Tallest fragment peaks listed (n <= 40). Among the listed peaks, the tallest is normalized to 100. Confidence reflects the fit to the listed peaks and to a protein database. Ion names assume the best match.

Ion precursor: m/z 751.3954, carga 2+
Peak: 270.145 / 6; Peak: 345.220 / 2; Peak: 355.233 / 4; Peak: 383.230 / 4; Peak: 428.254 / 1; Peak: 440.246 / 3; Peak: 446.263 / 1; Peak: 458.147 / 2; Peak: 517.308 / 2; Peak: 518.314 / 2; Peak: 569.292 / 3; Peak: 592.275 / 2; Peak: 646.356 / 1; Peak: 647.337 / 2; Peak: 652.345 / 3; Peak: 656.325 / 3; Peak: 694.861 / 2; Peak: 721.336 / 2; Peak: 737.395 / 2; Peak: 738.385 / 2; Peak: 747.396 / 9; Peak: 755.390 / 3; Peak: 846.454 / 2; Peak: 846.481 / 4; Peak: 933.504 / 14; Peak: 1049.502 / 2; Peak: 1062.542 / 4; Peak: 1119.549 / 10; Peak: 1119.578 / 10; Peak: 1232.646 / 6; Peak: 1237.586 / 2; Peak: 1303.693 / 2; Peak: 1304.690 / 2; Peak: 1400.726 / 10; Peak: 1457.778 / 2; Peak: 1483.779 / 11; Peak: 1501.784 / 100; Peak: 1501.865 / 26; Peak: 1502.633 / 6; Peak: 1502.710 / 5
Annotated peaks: 345.220: y3 +VAR, 517.308: y5 +AT, 646.356: y6 +E, 747.396: y7 +T, 846.481: y8 +V, 933.504: y9 +S, 1062.542: y10 +E, 1119.578: y11 +G, 1232.646: y12 +L, 1303.693: y13 +A, 652.345: y13^2, 1400.726: y14 +P, 270.145: b3 +TPA, 383.230: b4 +L, 440.246: b5 +G, 569.292: b6 +E, 656.325: b7 +S, 755.390: b8 +V, 428.254: y4-H2O, 737.395: b8-H2O, 355.233: a4, 1501.784: precursor, 1304.690: y13 isotope
Rank 1: TPALGESVTEATVAR (confidence 99%)
Modified residues: none
Elemental formula: C63H108N18O24
Monoisotopic mass: 1500.7784 Da
Cleavages seen: 11 of 14
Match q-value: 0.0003
From protein: Dihydrolipoyllysine-residue succinyltransferase component of 2-oxoglutarate dehydrogenase complex (sucB, A0A0H3C529)
Protein's organism: Caulobacter vibrioides
Measured neutral mass: 1500.776 Da
Specificity: one end was not made by the enzyme
Stretches of unproven order: A11-T12, V13-R15

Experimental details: The sample comes from Caulobacter vibrioides NA1000. Protease for the digest: trypsin. MS used: timsTOF Pro.